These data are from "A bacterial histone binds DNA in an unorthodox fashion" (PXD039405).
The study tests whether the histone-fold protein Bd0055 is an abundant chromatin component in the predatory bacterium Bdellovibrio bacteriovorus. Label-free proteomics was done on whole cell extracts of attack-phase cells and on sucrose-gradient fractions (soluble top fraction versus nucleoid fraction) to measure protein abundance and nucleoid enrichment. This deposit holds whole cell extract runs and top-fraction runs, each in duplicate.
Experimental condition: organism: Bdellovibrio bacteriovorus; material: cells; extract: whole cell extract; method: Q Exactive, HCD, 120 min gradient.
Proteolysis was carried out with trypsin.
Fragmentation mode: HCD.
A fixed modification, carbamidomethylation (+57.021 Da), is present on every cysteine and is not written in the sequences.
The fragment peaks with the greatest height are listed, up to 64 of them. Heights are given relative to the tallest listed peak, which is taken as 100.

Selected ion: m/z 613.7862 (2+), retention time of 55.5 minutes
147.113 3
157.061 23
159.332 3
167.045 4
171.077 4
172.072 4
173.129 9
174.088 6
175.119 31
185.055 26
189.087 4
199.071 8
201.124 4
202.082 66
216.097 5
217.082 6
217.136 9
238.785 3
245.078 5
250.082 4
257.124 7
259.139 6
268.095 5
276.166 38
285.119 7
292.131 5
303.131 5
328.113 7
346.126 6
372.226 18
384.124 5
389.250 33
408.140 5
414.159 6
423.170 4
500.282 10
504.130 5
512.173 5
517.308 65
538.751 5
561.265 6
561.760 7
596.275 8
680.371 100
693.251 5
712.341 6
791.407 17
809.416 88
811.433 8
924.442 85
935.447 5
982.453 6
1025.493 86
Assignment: SNTDEYQITR
Confidence: very strong
Lower-ranked matches: none in contention
Elemental formula: C50H79N15O21; Intensity explained: 83%; Backbone bonds with an ion: 8 of 9; Protein match: Uncharacterized protein (Bd3757, Q6MH08); Residues: 40-49; Stretches of unproven order: S1-N2
Fragment annotation:
* 174.088 = a2
* 175.119 = y1
* 185.055 = b2-NH3
* 189.087 = int(TD-CO)
* 199.071 = int(TD-H2O)
* 202.082 = b2
* 216.097 = int(NT)
* 217.082 = int(TD)
* 245.078 = int(DE)
* 259.139 = y2-NH3
* 276.166 = y2
* 285.119 = b3-H2O
* 292.131 = int(YQ)
* 303.131 = b3
* 328.113 = int(TDE-H2O)
* 346.126 = int(TDE)
* 372.226 = y3-NH3
* 389.250 = y3
* 408.140 = int(DEY)
* 500.282 = y4-NH3
* 517.308 = y4
* 561.265 = y9-H2O²⁺
* 561.760 = y9-NH3²⁺
* 680.371 = y5
* 791.407 = y6-H2O
* 809.416 = y6
* 924.442 = y7
* 1025.493 = y8